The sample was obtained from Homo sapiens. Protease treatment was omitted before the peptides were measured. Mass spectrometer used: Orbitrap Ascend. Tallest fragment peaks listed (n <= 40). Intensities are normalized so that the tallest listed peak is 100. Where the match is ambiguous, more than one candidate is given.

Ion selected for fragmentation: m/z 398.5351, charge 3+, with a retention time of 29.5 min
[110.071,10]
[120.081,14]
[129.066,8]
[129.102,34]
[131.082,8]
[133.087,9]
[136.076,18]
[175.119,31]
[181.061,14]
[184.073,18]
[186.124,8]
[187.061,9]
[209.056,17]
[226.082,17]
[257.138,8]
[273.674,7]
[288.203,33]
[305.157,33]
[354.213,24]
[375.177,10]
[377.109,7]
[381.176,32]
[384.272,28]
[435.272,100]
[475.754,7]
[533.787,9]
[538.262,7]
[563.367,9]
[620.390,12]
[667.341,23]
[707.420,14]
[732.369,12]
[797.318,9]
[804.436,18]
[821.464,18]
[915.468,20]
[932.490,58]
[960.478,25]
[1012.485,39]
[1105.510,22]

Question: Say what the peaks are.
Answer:
* 435.27 = y3
* 932.49 = y8-18
* 288.20 = y2
* 175.12 = y1
* 354.21 = y6(2+)
* 821.46 = y7
* 804.44 = y7-17
* 226.08 = b2-18
* 120.08 = F immonium
* 707.42 = y6
* 620.39 = y5
* 563.37 = y4
* 186.12 = GK internal
* 475.75 = y8(2+)
* 273.67 = y4-17(2+)

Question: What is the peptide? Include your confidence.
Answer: ENENSGKFLR
Confidence in the match: 0.99

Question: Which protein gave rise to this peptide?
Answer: Pleckstrin homology domain-containing family A member 1 (PLEKHA1, Q9HB21), residues 18 to 27.